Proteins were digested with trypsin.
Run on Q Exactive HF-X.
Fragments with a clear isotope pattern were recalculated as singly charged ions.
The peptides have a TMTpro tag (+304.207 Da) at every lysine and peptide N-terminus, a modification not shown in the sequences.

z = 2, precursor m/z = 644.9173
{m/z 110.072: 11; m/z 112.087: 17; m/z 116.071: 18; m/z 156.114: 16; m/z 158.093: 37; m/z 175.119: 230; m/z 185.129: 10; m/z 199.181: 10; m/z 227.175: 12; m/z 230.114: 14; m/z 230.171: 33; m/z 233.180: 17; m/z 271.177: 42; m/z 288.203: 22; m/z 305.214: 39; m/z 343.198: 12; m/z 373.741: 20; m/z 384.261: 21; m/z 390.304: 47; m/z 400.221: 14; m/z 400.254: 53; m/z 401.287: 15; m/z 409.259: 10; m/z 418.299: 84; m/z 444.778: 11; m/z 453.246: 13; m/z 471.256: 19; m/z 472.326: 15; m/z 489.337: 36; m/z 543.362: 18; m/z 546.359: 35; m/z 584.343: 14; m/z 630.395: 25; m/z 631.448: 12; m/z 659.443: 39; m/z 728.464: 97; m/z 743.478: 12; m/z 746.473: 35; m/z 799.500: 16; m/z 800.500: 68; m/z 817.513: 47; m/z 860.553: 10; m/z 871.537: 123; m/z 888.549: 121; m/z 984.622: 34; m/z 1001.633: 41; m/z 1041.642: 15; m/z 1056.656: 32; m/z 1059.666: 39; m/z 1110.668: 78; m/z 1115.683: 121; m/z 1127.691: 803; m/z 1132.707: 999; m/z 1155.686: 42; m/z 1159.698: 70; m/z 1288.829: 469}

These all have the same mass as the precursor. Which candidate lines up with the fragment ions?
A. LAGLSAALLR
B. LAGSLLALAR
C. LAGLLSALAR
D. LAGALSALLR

Answer: A, LAGLSAALLR.

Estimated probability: 0.99
Annotated peaks:
112.087,R-NH3 immonium
158.093,y1-NH3
175.119,y1
230.114,SAA internal
271.177,y2-NH3
288.203,y2
305.214,intact tag
343.198,LSAA internal
384.261,y3-NH3
390.304,a1
401.287,y3
418.299,b1
472.326,y4
489.337,b2
543.362,y5
546.359,b3
630.395,y6
631.448,a4
659.443,b4
728.464,b5-H2O
743.478,y7
746.473,b5
799.500,b6-H2O
800.500,y8
817.513,b6
860.553,a7
871.537,y9
888.549,b7
1001.633,b8
1288.829,parent